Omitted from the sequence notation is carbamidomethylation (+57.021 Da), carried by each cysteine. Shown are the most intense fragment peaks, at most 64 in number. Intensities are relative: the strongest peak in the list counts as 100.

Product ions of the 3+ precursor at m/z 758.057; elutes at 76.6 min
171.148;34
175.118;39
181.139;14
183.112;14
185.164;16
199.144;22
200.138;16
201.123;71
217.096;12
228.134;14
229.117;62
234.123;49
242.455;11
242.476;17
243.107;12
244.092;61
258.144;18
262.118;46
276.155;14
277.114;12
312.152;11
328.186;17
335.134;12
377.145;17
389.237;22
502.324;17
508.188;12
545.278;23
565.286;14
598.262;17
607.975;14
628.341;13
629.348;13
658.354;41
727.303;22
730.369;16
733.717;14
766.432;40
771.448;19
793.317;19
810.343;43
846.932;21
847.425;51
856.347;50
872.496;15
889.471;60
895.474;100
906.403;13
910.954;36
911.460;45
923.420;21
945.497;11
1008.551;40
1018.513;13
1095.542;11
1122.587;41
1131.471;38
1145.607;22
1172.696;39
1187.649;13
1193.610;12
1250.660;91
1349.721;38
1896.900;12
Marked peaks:
ion	m/z
y(2) +EK	276.155
y(3) +L	389.237
y(4) +L	502.324
y(6) +TY	766.432
y(7) +E	895.474
y(8) +I	1008.551
y(9) +N	1122.587
y(11) +GA	1250.660
y(12) +V	1349.721
b(2) +NF	262.118
b(3) +D	377.145
b(7)	810.343
b(8) +I	923.420
y(2)-H2O	258.144
b(7)-NH3	793.317
b(8)-NH3	906.403
a(2)	234.123
internal VGA	228.134
internal GAN	243.107
internal NGY	335.134
Best match: NFDVNGYIVGANIETYLLEK [confident, 99%]
Matched intensity: 38% | Backbone bonds with an ion: 12 of 19 | Measured neutral mass: 2271.149 Da | Residues whose order the peaks leave open: N1-F2, V4-Y7, G10-A11, T15-Y16, E19-K20

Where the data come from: The sample was taken from Homo sapiens. Recorded for this sample: strain: HCA2-hTert; material: primary fibroblasts; genotype: wild type; treatment: heavy SILAC labeling (13C6 Arg, 13C6 Lys); time: 4 days of labeling; medium: SILAC MEM with 15% dialyzed FBS; setting: confluent quiescent culture; fraction: 6. Method used for fragmentation: HCD.